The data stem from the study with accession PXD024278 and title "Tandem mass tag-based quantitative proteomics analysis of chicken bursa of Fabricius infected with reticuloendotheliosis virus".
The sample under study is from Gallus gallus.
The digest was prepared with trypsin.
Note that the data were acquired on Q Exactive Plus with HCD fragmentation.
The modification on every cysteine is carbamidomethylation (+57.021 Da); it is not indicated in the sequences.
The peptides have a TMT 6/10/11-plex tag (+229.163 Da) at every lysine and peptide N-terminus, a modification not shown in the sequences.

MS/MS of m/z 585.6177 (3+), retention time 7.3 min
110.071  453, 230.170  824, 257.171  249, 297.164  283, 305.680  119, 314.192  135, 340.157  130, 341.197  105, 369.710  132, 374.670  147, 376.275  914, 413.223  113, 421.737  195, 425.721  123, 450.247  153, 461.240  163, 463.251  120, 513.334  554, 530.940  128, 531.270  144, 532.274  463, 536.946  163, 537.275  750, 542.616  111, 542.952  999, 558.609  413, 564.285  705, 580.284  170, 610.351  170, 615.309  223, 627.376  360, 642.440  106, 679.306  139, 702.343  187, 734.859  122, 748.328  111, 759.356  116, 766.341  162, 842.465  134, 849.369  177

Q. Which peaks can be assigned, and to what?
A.
y1 +K 376.275
y2 +H 513.334
y2(2+) 257.171
y3 +N 627.376
y3(2+) 314.192
y5 +SQ 842.465
y5(2+) 421.737
b2 +AC 461.240
b3 +A 532.274
b4 +M(+15.99) 679.306
b5 +S 766.341
y3-NH3 610.351
y3-NH3(2+) 305.680
y4-NH3(2+) 369.710
y5-NH3(2+) 413.223
b4-CH4SO 615.309
b5-CH4SO 702.343
b5-H2O 748.328
prec-CH4SO(3+) 564.285
immonium H 110.071
tag ion 230.170

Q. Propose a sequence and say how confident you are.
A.
1) ACAM(+15.99)SM(+15.99)SQNHK | confident, 99%

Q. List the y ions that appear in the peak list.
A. y1, y2, y3 and y5.

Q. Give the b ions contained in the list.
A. b2, b3, b4 and b5.